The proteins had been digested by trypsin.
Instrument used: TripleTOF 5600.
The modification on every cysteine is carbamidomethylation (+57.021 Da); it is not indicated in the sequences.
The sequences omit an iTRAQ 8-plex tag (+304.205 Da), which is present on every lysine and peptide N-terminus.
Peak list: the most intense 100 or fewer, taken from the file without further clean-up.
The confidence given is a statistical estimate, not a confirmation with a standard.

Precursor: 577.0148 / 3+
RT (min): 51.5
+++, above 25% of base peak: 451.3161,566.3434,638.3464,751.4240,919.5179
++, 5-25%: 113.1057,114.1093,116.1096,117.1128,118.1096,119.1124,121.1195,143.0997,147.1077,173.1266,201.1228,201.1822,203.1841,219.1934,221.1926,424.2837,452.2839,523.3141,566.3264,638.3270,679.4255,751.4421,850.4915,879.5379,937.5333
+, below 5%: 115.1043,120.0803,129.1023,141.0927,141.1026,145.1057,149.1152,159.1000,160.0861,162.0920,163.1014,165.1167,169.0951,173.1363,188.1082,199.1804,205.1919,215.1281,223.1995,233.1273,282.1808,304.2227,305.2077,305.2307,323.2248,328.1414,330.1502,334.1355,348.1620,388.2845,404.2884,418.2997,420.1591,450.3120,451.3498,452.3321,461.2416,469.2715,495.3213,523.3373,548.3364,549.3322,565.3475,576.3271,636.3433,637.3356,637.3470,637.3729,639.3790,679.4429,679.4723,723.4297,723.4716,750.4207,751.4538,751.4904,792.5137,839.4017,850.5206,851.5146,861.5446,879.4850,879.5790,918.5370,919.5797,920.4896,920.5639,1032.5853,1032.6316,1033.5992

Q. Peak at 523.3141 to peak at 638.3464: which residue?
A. A difference of 115.0323 is observed; it matches aspartate (D), residue mass 115.0269.

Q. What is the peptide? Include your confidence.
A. FADIVSILDK, probability 99%

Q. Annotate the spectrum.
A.
113.1057 tag reporter
114.1093 tag reporter
115.1043 tag reporter
116.1096 tag reporter
117.1128 tag reporter
118.1096 tag reporter
119.1124 tag reporter
121.1195 tag reporter
173.1266 internal-SI-CO
201.1228 internal-SI
424.2837 a1+
451.3161 y1+
452.2839 b1+
495.3213 a2+
523.3141 b2+
548.3364 y2-H2O+
566.3434 y2+
638.3464 b3+
639.3790 y9++
679.4255 y3+
723.4297 a4+
751.4240 b4+
792.5137 y4+
850.4915 b5+
861.5446 y5-H2O+
879.5379 y5+
919.5179 b6-H2O+
937.5333 b6+
1032.5853 b7-H2O+

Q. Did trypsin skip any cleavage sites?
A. Zero missed sites.

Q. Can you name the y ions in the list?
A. y1, y2, y3, y4, y5 and y9.

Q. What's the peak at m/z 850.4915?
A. m/z 850.4915, ion b5+, the first 5 residues (FADIV), charge 1+.